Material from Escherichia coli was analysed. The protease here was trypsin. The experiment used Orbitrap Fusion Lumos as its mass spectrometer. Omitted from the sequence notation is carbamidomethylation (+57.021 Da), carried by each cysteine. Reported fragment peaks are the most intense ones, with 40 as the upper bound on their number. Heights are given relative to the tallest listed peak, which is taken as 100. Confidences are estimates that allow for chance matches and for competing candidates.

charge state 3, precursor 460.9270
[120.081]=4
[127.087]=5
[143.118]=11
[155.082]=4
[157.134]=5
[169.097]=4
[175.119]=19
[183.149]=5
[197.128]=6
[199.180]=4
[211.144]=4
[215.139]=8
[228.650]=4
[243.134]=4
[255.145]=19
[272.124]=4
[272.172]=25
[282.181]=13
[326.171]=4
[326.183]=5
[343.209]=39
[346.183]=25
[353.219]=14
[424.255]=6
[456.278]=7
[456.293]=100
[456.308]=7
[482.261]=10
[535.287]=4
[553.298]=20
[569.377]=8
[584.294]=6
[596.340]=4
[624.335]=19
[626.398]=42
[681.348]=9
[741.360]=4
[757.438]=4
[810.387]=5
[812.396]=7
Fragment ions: 175.12 (y(1)), 272.17 (y(2)), 343.21 (y(3)), 456.29 (y(4)), 228.65 (y(4)²⁺), 569.38 (y(5)), 626.40 (y(6)), 757.44 (y(7)), 169.10 (b(2)), 282.18 (b(3)), 353.22 (b(4)), 424.26 (b(5)), 553.30 (b(6)), 624.34 (b(7)), 812.40 (b(9)), 255.15 (y(2)-NH3), 326.18 (y(3)-NH3), 535.29 (b(6)-H2O), 596.34 (a(7)), 183.15 (internal-PL-CO), 211.14 (internal-PL), 272.12 (internal-AAE), 482.26 (internal-PLAAE)
Putative peptide: APLAAEAMGIIAPR (secure)
Chemical formula: C61H105N17O17S
Calculated mass: 1379.7595 Da
Bonds covered: 12 of 13
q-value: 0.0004
Protein match: Acetyl-coenzyme A carboxylase carboxyl transferase subunit alpha (accA, P0ABD6)
Position in protein: 244-257
Protein's organism: Escherichia coli
Order not shown by the fragments: A1-P2